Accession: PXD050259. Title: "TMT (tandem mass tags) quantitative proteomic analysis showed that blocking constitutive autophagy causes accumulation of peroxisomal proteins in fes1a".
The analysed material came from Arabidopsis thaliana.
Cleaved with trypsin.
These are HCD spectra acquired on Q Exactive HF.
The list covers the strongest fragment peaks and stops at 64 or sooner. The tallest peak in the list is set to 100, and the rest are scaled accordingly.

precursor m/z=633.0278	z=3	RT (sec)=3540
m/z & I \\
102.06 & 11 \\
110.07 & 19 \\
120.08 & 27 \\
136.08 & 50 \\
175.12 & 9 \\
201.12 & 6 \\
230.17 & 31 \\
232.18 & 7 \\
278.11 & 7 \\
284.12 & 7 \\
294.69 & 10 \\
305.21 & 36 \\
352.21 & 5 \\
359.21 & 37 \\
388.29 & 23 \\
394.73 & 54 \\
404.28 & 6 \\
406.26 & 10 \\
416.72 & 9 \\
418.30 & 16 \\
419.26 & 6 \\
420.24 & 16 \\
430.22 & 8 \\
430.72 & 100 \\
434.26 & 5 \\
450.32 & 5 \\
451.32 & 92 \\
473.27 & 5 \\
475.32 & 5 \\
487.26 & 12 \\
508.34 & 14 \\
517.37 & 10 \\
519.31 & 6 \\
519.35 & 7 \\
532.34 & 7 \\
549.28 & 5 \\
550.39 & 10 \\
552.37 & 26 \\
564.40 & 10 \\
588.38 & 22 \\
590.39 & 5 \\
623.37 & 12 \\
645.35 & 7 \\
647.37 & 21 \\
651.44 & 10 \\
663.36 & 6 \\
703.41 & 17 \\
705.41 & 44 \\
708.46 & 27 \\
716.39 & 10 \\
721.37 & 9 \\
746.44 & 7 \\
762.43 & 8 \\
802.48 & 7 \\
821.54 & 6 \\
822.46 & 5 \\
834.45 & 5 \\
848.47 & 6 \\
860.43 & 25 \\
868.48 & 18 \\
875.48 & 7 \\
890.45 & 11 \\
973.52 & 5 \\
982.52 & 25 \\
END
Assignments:
451.32,y1 +K(tmtpro)
588.38,y2 +H
294.69,y2 2+
703.41,y3 +D
352.21,y3 2+
802.48,y4 +V
406.26,b1 +(tmtpro)-T
519.35,b2 +L
705.41,b4 +DA
868.48,b5 +Y
982.52,b6 +N
110.07,imm H
136.08,imm Y
305.21,tag ion
Best match: (tmtpro)-TLDAYNIVDHK(tmtpro)
P(correct): 98%
Close rivals: none close
Modified residues: a TMTpro tag on the N-terminus and a TMTpro tag on K11; Monoisotopic mass: 1896.0602 Da; Mass error: +0.7 ppm; Cleavages seen: 9 of 10; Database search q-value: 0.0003; Neutral mass: 1896.062 Da; Residues the ladder does not order: D3-A4